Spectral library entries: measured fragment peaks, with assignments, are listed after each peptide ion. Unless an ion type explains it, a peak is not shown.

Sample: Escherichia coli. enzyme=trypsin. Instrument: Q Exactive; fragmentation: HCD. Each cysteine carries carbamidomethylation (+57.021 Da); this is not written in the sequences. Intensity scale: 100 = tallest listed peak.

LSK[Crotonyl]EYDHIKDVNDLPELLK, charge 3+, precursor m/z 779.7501
> 129.102 : 100 <y1-18>
> 147.113 : 94 <y1>
> 599.377 : 88 <y5>
> 110.072 : 73 <Imm-H>
> 130.087 : 58 <y1-17>
> 379.235 : 53 <b3-18>
> 340.187 : 52 <int(LPE)>
> 260.197 : 51 <y2>
> 712.462 : 50 <y6>
> 136.076 : 49 <Imm-Y>
> 173.129 : 49 <a2>
> 201.124 : 32 <b2>
> 906.482 : 28 <y15^2>
> 971.003 : 28 <y16^2>
> 1283.722 : 26 <y11>
> 1112.574 : 24 <y18^2>
> 373.280 : 23 <y3>
> 413.204 : 21 <int(SK[Crotonyl]E)>
Confidence: very strong

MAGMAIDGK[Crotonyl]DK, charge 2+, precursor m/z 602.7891
> 260.107 : 100 <b3>
> 104.053 : 66 <Imm-M>
> 175.090 : 64 <a2>
> 814.432 : 58 <y7>
> 630.309 : 54 <y5>
> 515.283 : 53 <y4>
> 203.085 : 47 <b2>
> 743.394 : 45 <y6>
> 1002.491 : 40 <y9>
> 129.102 : 37 <y1-18>
> 147.113 : 31 <y1>
> 262.140 : 24 <y2>
> 1073.537 : 21 <y10>
> 254.150 : 21 <int(GK[Crotonyl])>
> 369.178 : 21 <int(DGK[Crotonyl])>
> 130.086 : 19 <y1-17>
> 331.143 : 12 <int(AGMA)>
> 945.463 : 10 <y8>
> 458.259 : 9 <y3>
Confidence: very strong

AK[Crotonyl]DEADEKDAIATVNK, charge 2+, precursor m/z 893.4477
> 261.156 : 100 <y2>
> 268.166 : 70 <b2>
> 129.102 : 69 <y1-18>
> 532.310 : 45 <y5>
> 383.192 : 43 <b3>
> 461.273 : 36 <y4>
> 360.224 : 32 <y3>
> 244.129 : 26 <y2-17>
> 1518.726 : 25 <y14>
> 251.139 : 25 <b2-17>
> 147.113 : 23 <y1>
> 1141.504 : 20 <b10>
> 831.458 : 19 <y8>
> 1203.625 : 18 <y11>
> 1088.604 : 18 <y10>
> 716.434 : 17 <y7>
> 512.235 : 15 <b4>
> 1274.655 : 13 <y12>
> 312.155 : 13 <int(K[Crotonyl]D)>
> 1254.589 : 13 <b11>
> 959.558 : 13 <y9>
> 316.114 : 12 <int(DEA)>
> 759.869 : 12 <y14^2>
> 130.086 : 11 <y1-17>
> 645.393 : 11 <y6>
> 698.300 : 10 <b6>
> 245.077 : 10 <int(DE)>
> 702.354 : 9 <y13^2>
> 243.144 : 9 <y2-18>
> 858.428 : 9 <y15^2 isotope>
> 884.450 : 8 <precursor-18^2>
> 1325.623 : 8 <b12>
> 857.925 : 7 <y15^2>
Confidence: very strong

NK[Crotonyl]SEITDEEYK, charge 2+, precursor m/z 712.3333
> 311.171 : 100 <b2>
> 1113.495 : 70 <y9>
> 784.334 : 41 <y6>
> 310.176 : 28 <y2>
> 294.146 : 24 <b2-17>
> 897.412 : 23 <y7>
> 147.113 : 21 <y1>
> 129.102 : 20 <y1-18>
> 136.076 : 17 <Imm-Y>
> 398.205 : 16 <b3>
> 1026.455 : 16 <y8>
> 568.261 : 15 <y4>
> 439.220 : 13 <y3>
> 475.169 : 13 <int(TDEE)>
Confidence: very strong